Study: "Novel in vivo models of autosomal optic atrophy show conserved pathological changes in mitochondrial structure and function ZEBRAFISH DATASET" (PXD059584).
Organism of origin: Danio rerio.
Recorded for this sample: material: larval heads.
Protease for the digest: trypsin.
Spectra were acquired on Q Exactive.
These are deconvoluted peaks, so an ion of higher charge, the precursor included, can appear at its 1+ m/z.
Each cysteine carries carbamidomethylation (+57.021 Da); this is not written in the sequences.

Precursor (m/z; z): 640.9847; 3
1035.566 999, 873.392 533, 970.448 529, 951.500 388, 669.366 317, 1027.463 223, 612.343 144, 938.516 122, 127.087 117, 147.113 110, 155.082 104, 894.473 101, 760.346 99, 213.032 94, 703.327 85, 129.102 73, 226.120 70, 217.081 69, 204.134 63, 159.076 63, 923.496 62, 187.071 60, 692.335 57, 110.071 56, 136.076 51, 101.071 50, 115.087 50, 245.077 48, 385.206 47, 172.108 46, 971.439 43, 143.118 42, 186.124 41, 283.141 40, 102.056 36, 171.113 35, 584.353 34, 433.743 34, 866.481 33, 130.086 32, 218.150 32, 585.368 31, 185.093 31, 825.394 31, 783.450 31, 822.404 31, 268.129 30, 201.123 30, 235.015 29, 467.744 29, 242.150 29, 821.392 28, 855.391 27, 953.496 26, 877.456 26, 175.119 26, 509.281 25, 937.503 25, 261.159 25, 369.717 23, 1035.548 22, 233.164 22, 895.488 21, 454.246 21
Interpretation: GERGVLGPQGPP[Oxidation]GPSGEEGK
Confidence: 0.90
Modifications: oxidation on P12
Molecular formula: C80H129N25O30
Calculated mass: 1919.9337 Da
Share of listed intensity explained: 61%
Backbone bonds with an ion: 10 of 19
Taxon: Danio rerio
Neutral mass: 1919.932 Da
Residues the ladder does not order: G1-E2, R3-L6, P8-Q9, P14-E18
Peak labels:
  101.071 imm(Q)
  102.056 imm(E)
  127.087 internal GP-28
  129.102 y1-18
  130.086 y1-17
  143.118 internal LG-28
  147.113 y1
  155.082 internal GP
  159.076 a2
  171.113 internal LG
  185.093 internal PS
  186.124 y2-18
  187.071 b2
  204.134 y2
  226.120 internal PQ
  268.129 internal GPP[Oxidation]
  283.141 internal GPQ
  467.744 b10-17^2
  584.353 a6
  612.343 b6
  669.366 b7
  703.327 y7
  760.346 y8
  855.391 y9-18
  866.481 a9
  873.392 y9
  877.456 b9-17
  894.473 b9
  951.500 b10
  970.448 y10
  1027.463 y11